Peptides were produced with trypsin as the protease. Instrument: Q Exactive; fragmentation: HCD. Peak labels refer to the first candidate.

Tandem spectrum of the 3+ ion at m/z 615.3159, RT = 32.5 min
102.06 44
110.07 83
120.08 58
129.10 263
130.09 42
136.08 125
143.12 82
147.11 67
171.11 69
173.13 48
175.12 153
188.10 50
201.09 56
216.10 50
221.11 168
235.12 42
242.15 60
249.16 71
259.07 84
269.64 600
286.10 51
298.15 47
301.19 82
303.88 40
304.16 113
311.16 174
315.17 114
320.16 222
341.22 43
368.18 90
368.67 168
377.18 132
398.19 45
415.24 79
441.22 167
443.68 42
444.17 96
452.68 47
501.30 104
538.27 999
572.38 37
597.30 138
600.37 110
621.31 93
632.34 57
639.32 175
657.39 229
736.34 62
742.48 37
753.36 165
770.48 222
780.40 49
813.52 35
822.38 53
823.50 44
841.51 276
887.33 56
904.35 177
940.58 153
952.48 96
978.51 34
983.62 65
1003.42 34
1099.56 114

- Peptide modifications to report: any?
  Yes, it carries trioxidation on C11.

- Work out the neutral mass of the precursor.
  1842.926 Da, from (m/z − 1.00728) × 3.

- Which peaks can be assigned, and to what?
  y1 +R	175.12
y2 +E	304.16
y3 +H	441.22
y3++	221.11
y4 +P	538.27
y4++	269.64
y5 +T	639.32
y5++	320.16
y6 +N	753.36
y6++	377.18
y7 +C(+47.98)	904.35
y7++	452.68
y8 +V	1003.42
b5	501.30
b6 +V	600.37
b7 +G	657.39
b8 +L	770.48
b9 +A	841.51
b10 +V	940.58
y5-H2O	621.31
y5-H2O++	311.16
y6-NH3	736.34
y6-H2O++	368.18
y6-NH3++	368.67
y7-NH3	887.33
y7-H2O++	443.68
y7-NH3++	444.17
b5-H2O++	242.15
b9-H2O	823.50
a6	572.38
a8	742.48
a9	813.52
internal GL-CO	143.12
internal GL	171.11
internal NT-CO	188.10
internal NT	216.10
internal PH	235.12
internal VGLA	341.22
imm E	102.06
imm H	110.07

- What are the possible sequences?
  KTTGLVGLAVC(+47.98)NTPHER
Confidence in the match: good

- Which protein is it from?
  NADH dehydrogenase [ubiquinone] 1 alpha subcomplex subunit 5 (NDUFA5, Q16718), residues 7 to 23.

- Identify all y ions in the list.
  y1, y2, y3, y4, y5, y6, y7 and y8.

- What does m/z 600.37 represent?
  The m/z 600.37 peak is b6, meaning the first 6 residues (KTTGLV), charge 1+.

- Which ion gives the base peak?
  The ion observed at m/z 538.27 is y4. It represents the last 4 residues (PHER), charge 1+.